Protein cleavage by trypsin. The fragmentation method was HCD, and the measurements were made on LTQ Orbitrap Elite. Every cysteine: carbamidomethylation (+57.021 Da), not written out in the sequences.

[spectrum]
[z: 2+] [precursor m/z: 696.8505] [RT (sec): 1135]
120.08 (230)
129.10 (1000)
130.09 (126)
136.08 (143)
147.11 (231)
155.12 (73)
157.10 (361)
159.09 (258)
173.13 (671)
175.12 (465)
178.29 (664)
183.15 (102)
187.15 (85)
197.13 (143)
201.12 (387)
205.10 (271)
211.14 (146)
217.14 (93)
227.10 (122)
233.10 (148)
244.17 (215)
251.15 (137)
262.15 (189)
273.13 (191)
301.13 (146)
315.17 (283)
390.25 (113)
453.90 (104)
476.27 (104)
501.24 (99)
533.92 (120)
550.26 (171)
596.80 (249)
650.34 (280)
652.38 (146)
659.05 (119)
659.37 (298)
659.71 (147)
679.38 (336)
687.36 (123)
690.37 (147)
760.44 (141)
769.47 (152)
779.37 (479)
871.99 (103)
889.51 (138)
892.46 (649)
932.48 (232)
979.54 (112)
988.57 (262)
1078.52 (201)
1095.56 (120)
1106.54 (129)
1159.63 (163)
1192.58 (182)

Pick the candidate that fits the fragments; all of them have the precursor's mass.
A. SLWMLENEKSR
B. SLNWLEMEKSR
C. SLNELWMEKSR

Answer: B, SLNWLEMEKSR. Totals of matched b and y ions: 6 for A, 12 for B and 9 for C.

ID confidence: secure
Fragment ions: 173.13 = a2, 892.46 = y7, 779.37 = y6, 175.12 = y1, 201.12 = b2, 315.17 = b3, 650.34 = y5, 159.09 = imm(W), 596.80 = y9²⁺, 1078.52 = y8, 262.15 = y2, 1192.58 = y9, 390.25 = y3, 501.24 = b4